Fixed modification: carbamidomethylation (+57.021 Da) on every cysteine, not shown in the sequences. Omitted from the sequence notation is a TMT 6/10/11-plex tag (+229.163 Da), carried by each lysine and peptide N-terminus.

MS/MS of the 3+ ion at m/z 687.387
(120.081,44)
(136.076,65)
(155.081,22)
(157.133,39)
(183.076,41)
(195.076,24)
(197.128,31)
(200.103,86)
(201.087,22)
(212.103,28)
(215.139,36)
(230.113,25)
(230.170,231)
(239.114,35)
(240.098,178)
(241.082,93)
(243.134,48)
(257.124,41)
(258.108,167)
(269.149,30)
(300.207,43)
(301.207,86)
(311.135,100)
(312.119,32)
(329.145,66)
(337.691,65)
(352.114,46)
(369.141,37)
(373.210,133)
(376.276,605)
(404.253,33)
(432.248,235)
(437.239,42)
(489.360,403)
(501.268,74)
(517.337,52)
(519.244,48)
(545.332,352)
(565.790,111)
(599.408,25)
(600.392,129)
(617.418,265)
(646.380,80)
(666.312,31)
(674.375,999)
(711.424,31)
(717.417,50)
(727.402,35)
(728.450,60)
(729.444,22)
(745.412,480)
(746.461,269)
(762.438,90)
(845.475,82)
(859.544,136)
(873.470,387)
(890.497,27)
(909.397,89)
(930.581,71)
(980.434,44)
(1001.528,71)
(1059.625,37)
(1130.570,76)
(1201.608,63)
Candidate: AMLEAQQEALEQLK
Certainty: high, 99%
Bond coverage: 13 of 13
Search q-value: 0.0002
Measured neutral mass: 2059.139 Da
Peak annotations: 674.38 is b4, 376.28 is y1, 745.41 is b5, 489.36 is y2, 873.47 is b6, 545.33 is b3, 746.46 is y4, 617.42 is y3, 432.25 is b2, 230.17 is whole tag, 240.10 is int(QE-H2O), 258.11 is int(QE), 859.54 is y5, 600.39 is y3-NH3, 311.14 is int(EAQ-H2O), 200.10 is int(AQ), 301.21 is b1, 845.48 is a6, 646.38 is a4, 1130.57 is b8, 930.58 is y6, 1001.53 is b7, 329.15 is int(EAQ), 1201.61 is b9, 728.45 is y4-H2O, 517.34 is a3, 717.42 is a5, 243.13 is int(LE), 183.08 is int(EA-H2O), 257.12 is int(QQ), 1059.63 is y7, 215.14 is int(LE-CO), 727.40 is b5-H2O, 404.25 is a2, 599.41 is y3-H2O, 230.11 is int(QE-CO), 201.09 is int(EA)

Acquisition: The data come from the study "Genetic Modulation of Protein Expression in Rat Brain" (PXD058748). The sample derives from Rattus norvegicus. Conditions of this sample: material: whole brain. Proteins were cut into peptides with trypsin. The measurements used Orbitrap Fusion as the mass spectrometer and HCD for fragmentation.